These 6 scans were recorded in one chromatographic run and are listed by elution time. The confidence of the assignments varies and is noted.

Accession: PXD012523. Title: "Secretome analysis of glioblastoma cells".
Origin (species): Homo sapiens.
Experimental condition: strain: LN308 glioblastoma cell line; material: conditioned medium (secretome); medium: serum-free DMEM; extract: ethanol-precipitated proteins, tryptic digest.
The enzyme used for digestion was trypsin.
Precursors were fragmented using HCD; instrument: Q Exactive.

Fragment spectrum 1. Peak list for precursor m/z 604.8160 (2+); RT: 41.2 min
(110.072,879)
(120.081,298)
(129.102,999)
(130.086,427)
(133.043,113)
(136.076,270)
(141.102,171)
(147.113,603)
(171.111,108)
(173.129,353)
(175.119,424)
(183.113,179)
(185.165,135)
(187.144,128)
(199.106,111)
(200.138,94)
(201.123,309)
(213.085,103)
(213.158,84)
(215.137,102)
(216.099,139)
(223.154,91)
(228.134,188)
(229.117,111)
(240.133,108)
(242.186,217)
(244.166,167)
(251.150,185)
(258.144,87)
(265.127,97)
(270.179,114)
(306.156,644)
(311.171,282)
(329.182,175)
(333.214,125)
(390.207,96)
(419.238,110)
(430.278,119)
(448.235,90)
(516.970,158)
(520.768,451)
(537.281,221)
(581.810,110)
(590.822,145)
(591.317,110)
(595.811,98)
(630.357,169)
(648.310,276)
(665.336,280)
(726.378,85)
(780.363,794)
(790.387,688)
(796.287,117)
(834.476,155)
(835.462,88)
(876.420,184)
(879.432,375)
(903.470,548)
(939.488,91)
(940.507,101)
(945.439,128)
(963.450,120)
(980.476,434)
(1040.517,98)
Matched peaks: 175.12 = y1 +R | 430.28 = y4 +AAL | 630.36 = y6 +AE | 790.39 = y7 +C(cam) | 903.47 = y8 +L | 520.77 = y9 2+ +H | 306.16 = b3 +(+26)-AAH | 419.24 = b4 +L | 141.10 = a2 | 595.81 = p-H2O 2+ | 110.07 = immonium H | 133.04 = immonium C(cam)
Top hit: (+26)-AAHLC(cam)AEAALR
Est. probability: 0.70

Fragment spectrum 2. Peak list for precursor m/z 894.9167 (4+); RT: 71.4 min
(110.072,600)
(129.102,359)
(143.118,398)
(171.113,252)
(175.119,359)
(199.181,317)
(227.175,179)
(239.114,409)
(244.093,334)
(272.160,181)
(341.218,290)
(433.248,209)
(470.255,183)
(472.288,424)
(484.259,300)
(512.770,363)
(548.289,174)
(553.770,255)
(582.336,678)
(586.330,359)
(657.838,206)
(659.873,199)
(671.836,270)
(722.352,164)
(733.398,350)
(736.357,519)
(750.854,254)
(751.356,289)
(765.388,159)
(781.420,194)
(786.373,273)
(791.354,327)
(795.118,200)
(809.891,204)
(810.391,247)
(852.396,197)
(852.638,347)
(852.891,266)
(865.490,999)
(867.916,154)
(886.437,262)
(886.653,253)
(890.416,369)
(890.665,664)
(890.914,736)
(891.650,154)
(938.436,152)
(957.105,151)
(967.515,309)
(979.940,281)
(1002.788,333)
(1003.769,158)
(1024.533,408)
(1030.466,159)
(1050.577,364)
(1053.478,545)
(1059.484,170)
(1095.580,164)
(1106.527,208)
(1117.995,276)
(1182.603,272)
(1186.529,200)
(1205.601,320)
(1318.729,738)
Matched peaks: 175.12 = y1 +R | 472.29 = y4 +PLS | 586.33 = y5 +N | 733.40 = y6 +F | 967.52 = y8 +PH | 484.26 = y8 2+ | 1024.53 = y9 +G | 512.77 = y9 2+ | 1095.58 = y10 +A | 548.29 = y10 2+ | 1182.60 = y11 +S | 750.85 = y14 2+ +GC(cam)T | 786.37 = y15 2+ +A | 979.94 = y19 2+ | 1053.48 = y20 2+ +F | 1118.00 = y21 2+ +E | 1186.53 = y22 2+ +H | 791.35 = y22 3+ | 1002.79 = y27 3+ | 1059.48 = y29 3+ +GL | 852.40 = y31 4+ +TE | 171.11 = b2 +GL | 272.16 = b3 +T | 765.39 = b7 | 1106.53 = b10 +GFH | 553.77 = b10 2+ | 1205.60 = b11 +V | 671.84 = b12 2+ +H | 736.36 = b13 2+ +E | 809.89 = b14 2+ +F | 1030.47 = b19-NH3 2+ | 143.12 = a2 | 890.42 = p-H2O 4+ | 890.67 = p-NH3 4+ | 110.07 = immonium H | 751.36 = y14 2+ M+1 | 810.39 = b14 2+ M+1 | 890.91 = p-NH3 4+ M+1
Top hit: GLTEGLH(cam)GFHVHEFGDNTAGC(cam)TSAGPHFNPLSR
Est. probability: 0.40
Other possibilities: GLTEGLHGFH(cam)VHEFGDNTAGC(cam)TSAGPHFNPLSR (0.25)
The doubt is over which residue is modified.

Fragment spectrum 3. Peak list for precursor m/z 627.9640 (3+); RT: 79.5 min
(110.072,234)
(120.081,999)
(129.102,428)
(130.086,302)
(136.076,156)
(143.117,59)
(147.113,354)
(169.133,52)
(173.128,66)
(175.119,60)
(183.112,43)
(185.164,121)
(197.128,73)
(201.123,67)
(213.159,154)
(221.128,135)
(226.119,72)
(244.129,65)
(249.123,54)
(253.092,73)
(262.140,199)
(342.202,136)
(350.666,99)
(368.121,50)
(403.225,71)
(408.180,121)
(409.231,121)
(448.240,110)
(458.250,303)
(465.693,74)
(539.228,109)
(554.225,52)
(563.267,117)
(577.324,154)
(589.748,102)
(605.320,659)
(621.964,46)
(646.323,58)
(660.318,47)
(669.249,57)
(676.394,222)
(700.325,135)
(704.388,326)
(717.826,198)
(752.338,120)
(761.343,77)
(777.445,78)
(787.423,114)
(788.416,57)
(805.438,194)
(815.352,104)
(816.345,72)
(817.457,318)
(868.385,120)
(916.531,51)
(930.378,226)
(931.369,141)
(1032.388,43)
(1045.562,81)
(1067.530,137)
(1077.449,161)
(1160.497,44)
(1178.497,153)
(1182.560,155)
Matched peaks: 147.11 = y1 +K | 262.14 = y2 +D | 448.24 = y4 +SV | 563.27 = y5 +D | 700.33 = y6 +H | 350.67 = y6 2+ | 815.35 = y7 +D | 408.18 = y7 2+ | 930.38 = y8 +D | 465.69 = y8 2+ | 1077.45 = y9 +F | 539.23 = y9 2+ | 1178.50 = y10 +T | 589.75 = y10 2+ | 458.25 = b4 | 605.32 = b5 +F | 704.39 = b6 +V | 805.44 = b7 +T | 403.23 = b7 2+ | 1067.53 = b9 +FD | 1182.56 = b10 +D | 660.32 = b11 2+ +H | 717.83 = b12 2+ +D | 761.34 = b13 2+ +S | 868.39 = b15 2+ +VD | 129.10 = y1-H2O | 130.09 = y1-NH3 | 244.13 = y2-H2O | 787.42 = b7-H2O | 788.42 = b7-NH3 | 752.34 = b13-H2O 2+ | 577.32 = a5 | 676.39 = a6 | 777.45 = a7 | 621.96 = p-H2O 3+ | 173.13 = internal VT-CO | 183.11 = internal VT-H2O | 201.12 = internal VT | 221.13 = internal TF-CO | 249.12 = internal TF | 253.09 = internal DH | 368.12 = internal DDH | 110.07 = immonium H | 120.08 = immonium F
Top hit: (+26)-RGFAFVTFDDHDSVDK
Est. probability: 0.65

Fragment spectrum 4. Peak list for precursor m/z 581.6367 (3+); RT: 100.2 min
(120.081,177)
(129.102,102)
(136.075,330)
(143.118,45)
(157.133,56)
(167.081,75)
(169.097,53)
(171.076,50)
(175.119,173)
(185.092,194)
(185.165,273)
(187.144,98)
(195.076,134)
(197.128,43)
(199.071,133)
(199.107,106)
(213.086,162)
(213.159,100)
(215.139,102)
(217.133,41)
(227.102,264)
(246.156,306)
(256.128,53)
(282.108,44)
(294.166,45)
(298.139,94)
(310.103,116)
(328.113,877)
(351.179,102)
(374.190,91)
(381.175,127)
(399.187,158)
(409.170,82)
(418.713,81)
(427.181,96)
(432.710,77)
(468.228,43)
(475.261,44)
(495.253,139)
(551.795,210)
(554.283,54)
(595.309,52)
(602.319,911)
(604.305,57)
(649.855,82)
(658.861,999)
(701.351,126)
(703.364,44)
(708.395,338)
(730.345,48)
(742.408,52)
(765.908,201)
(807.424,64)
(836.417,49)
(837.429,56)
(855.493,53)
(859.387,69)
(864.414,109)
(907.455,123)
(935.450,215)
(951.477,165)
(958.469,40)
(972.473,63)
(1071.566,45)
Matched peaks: 175.12 = y1 +R | 246.16 = y2 +A | 374.19 = y6 2+ | 495.25 = y8 2+ +LE | 551.80 = y9 2+ +L | 602.32 = y10 2+ +T | 658.86 = y11 2+ +L | 708.40 = y12 2+ +V | 765.91 = y13 2+ +D | 213.09 = b2 +(+26)-EG | 328.11 = b3 +D | 427.18 = b4 +V | 730.35 = y6-NH3 | 859.39 = y7-NH3 | 972.47 = y8-NH3 | 649.86 = y11-H2O 2+ | 195.08 = b2-H2O | 310.10 = b3-H2O | 409.17 = b4-H2O | 185.09 = a2 | 399.19 = a4 | 185.17 = internal VL-CO | 187.14 = internal LT-CO | 197.13 = internal LT-H2O | 213.16 = internal VL | 215.14 = internal LT
Top hit: (+26)-EGDVLTLLESEREAR
Est. probability: 0.80

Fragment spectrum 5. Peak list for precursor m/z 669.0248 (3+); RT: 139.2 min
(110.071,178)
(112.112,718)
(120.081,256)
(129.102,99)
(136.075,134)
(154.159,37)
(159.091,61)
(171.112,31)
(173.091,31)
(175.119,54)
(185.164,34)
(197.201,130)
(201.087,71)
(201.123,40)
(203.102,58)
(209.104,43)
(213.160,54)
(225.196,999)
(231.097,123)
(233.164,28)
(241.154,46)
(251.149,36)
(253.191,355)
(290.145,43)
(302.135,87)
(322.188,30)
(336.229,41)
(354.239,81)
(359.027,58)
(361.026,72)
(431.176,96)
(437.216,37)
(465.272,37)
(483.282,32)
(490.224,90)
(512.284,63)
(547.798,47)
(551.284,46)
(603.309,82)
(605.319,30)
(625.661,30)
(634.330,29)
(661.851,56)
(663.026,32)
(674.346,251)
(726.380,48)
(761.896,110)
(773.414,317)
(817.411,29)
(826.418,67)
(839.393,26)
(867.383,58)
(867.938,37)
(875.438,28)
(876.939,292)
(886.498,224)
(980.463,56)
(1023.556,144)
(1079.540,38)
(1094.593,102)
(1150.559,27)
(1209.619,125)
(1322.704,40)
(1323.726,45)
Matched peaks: 290.15 = y2 +RD | 490.22 = y4 +AE | 603.31 = y5 +L | 674.35 = y6 +A | 773.41 = y7 +V | 886.50 = y8 +L | 1023.56 = y9 +H | 512.28 = y9 2+ | 1094.59 = y10 +A | 547.80 = y10 2+ | 1209.62 = y11 +D | 605.32 = y11 2+ | 1322.70 = y12 +I | 661.85 = y12 2+ | 726.38 = y13 2+ +E | 761.90 = y14 2+ +A | 826.42 = y15 2+ +E | 876.94 = y16 2+ +T | 253.19 = b2 +(+26)-IL | 354.24 = b3 +T | 483.28 = b4 +E | 817.41 = y15-H2O 2+ | 867.94 = y16-H2O 2+ | 336.23 = b3-H2O | 465.27 = b4-H2O | 551.28 = b10-H2O 2+ | 112.11 = a1 | 225.20 = a2 | 663.03 = p-H2O 3+ | 171.11 = internal VA | 173.09 = internal EA-CO | 185.16 = internal LV-CO | 201.09 = internal EA | 203.10 = internal TE-CO | 209.10 = internal AH | 213.16 = internal LV | 231.10 = internal TE | 251.15 = internal HL | 302.14 = internal TEA | 322.19 = internal AHL | 431.18 = internal TEAE | 437.22 = internal IDAH | 110.07 = immonium H
Top hit: (+26)-ILTEAEIDAHLVALAERD
Est. probability: 0.80

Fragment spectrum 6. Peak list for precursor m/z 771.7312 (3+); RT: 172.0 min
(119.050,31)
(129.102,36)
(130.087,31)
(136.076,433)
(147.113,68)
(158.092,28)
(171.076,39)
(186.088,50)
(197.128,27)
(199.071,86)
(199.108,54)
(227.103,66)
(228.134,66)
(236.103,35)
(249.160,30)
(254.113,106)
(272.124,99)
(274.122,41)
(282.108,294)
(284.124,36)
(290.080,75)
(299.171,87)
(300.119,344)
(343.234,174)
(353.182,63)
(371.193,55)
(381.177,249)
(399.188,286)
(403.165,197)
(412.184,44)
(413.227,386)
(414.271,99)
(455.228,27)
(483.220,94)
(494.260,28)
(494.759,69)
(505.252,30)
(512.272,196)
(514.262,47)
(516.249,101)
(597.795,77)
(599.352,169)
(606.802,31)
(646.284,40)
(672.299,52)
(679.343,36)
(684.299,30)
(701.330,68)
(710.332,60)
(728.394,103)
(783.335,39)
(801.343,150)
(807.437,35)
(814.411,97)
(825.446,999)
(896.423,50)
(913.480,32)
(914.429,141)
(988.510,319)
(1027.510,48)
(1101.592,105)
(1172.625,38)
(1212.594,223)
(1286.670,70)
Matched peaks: 147.11 = y1 +K | 343.23 = y3 +PV | 414.27 = y4 +A | 599.35 = y6 +GQ | 728.39 = y7 +E | 825.45 = y8 +P | 413.23 = y8 2+ | 988.51 = y9 +Y | 494.76 = y9 2+ | 1101.59 = y10 +L | 1172.63 = y11 +A | 1286.67 = y12 +N | 199.07 = b2 +(+26)-DG | 300.12 = b3 +T | 399.19 = b4 +V | 512.27 = b5 +L | 672.30 = b6 +C(cam) | 801.34 = b7 +E | 914.43 = b8 +L | 1027.51 = b9 +I | 1212.59 = b11 +NA | 129.10 = y1-H2O | 130.09 = y1-NH3 | 807.44 = y8-H2O | 282.11 = b3-H2O | 381.18 = b4-H2O | 494.26 = b5-H2O | 783.34 = b7-H2O | 896.42 = b8-H2O | 171.08 = a2 | 272.12 = a3 | 371.19 = a4 | 158.09 = internal NA-CO | 186.09 = internal NA | 197.13 = internal PV | 199.11 = internal PE-CO | 227.10 = internal PE | 228.13 = internal IN | 274.12 = internal LC(cam) | 284.12 = internal PEG | 290.08 = internal C(cam)E | 299.17 = internal INA | 403.17 = internal LC(cam)E | 412.18 = internal PEGQ | 483.22 = internal PEGQA | 516.25 = internal LC(cam)EL | 136.08 = immonium Y
Top hit: (+26)-DGTVLC(cam)ELINALYPEGQAPVK
Est. probability: 0.80